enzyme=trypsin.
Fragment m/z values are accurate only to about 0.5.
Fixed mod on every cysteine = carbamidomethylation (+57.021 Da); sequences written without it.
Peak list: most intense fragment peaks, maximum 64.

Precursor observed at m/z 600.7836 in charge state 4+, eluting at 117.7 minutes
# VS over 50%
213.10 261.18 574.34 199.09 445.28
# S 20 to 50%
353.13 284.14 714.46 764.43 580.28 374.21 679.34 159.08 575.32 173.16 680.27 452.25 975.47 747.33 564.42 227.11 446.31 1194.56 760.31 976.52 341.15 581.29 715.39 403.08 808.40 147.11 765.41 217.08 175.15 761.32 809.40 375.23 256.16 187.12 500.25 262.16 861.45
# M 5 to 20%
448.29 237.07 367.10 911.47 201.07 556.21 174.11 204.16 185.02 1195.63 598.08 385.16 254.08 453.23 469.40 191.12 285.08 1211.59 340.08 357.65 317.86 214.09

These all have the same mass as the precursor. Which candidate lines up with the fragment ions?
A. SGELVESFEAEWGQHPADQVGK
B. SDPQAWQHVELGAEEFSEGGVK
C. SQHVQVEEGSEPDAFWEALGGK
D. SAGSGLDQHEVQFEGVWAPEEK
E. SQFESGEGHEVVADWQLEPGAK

Answer: C, SQHVQVEEGSEPDAFWEALGGK. Matched b and y ions: 5 for A, 1 for B, 17 for C, 2 for D and 5 for E.

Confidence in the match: 0.99
Fragment ions:
y(1)+	147.11
immonium W	159.08
y(2)-NH3+	187.12
b(2)-NH3+	199.09
y(2)+	204.16
y(3)+	261.18
b(6)++	340.08
b(3)+	353.13
y(4)+	374.21
y(5)+	445.28
b(4)+	452.25
b(8)++	469.40
y(6)+	574.34
b(5)+	580.28
b(6)+	679.34
b(14)++	747.33
y(7)+	760.31
b(7)+	808.40
y(16)++	861.45